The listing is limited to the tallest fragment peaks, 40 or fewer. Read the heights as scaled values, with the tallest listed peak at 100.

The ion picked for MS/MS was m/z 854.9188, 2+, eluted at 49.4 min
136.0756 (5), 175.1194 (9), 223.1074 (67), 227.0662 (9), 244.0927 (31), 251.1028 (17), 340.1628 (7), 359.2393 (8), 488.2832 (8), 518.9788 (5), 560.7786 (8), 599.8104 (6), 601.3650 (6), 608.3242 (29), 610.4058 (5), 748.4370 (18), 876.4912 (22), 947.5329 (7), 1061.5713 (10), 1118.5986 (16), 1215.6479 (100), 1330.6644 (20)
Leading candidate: SYQDPGNAQFLEAIR
Estimated confidence: 99%
Other candidates: none close
Explained intensity: 93%
Bond coverage: 12 of 14
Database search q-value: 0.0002
Neutral mass: 1707.823 Da
Residues whose order the peaks leave open: S1-Y2, A13-I14
Assignments: 175.1194 (y_1), 359.2393 (y_3), 488.2832 (y_4), 601.3650 (y_5), 748.4370 (y_6), 876.4912 (y_7), 947.5329 (y_8), 1061.5713 (y_9), 1118.5986 (y_10), 1215.6479 (y_11), 608.3242 (y_11²⁺), 1330.6644 (y_12), 251.1028 (b_2), 599.8104 (y_11-NH3²⁺), 223.1074 (a_2), 244.0927 (internal-QD), 340.1628 (internal-PGNA), 136.0756 (imm. Y)

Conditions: The sample material stems from Xenopus laevis. Proteins were cut into peptides with trypsin. These spectra were measured on Q Exactive Plus.